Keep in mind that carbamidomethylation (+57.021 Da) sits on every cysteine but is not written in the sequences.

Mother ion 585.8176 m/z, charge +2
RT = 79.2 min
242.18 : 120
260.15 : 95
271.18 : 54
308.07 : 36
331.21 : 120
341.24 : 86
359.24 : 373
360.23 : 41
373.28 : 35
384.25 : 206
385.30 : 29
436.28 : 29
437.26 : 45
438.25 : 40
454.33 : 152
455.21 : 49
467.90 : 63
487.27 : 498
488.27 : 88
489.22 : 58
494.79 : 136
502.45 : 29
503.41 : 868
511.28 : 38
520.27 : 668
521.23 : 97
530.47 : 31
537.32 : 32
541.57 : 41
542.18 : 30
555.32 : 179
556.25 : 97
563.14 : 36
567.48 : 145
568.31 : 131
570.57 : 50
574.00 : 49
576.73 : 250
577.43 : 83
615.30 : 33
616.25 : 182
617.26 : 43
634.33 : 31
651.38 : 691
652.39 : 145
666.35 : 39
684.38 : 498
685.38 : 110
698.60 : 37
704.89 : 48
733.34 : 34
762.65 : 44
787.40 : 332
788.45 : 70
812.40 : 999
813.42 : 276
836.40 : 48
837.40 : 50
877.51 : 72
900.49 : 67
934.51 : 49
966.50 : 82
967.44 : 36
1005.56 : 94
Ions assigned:
520.27 y5+
787.40 y8+
900.49 y9+
271.18 b2+
384.25 b3+
651.38 b6+
877.51 b8+
934.51 b9+
1005.56 b10+
503.41 b10++
615.30 y6-H2O+
634.33 b6-NH3+
576.73 precursor-H2O++
385.30 b3+ isotope
521.23 y5+ isotope
652.39 b6+ isotope
788.45 y8+ isotope
Interpretation: NRLPGLPEGAF
Assignment confidence: 0.99
Modified residues: none | Share of listed intensity explained: 40% | Cleavages seen: 6 of 10 | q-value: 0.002 | Protein: Immunoglobulin superfamily containing leucine-rich repeat protein (ISLR, O14498) | Protein positions: 60-70 | Neutral mass: 1169.621 Da

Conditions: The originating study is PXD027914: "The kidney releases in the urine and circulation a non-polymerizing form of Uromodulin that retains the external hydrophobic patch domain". Source species: Homo sapiens. Sample details: method: Orbitrap Fusion Lumos, chymotrypsin digest, CID. Cleaved with chymotrypsin. The method of fragmentation was CID. Expect fragment mass errors of up to 0.5 m/z.